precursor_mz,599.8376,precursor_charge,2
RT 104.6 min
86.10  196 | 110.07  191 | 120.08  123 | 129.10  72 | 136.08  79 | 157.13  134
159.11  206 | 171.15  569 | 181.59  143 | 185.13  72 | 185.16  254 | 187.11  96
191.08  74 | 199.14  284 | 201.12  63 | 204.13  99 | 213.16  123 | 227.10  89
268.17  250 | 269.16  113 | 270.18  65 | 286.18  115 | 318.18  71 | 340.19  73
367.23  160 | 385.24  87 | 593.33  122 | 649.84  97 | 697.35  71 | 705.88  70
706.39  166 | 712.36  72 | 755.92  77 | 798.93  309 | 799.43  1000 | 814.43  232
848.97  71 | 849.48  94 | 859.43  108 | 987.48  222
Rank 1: ALTVPELTQQV, probability 0.70
Measured neutral mass: 1197.661 Da
Annotated peaks:
- 86.10: L/I immonium
- 157.13: a2
- 185.13: b2
- 268.17: b3-H2O
- 286.18: b3
- 367.23: b4-H2O
- 385.24: b4
- 593.33: b6-H2O
- 697.35: PELTQQ internal
- 814.43: y7

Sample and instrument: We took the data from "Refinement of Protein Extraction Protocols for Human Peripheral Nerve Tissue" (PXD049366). The sample under study is from Homo sapiens. Sample conditions: material: sural nerve tissue, fresh frozen; extract: RIPA buffer then 8 M urea, Bullet Blender; dose: 10000 µg tissue. Enzyme: trypsin. Spectra from Orbitrap Eclipse, fragmentation method HCD.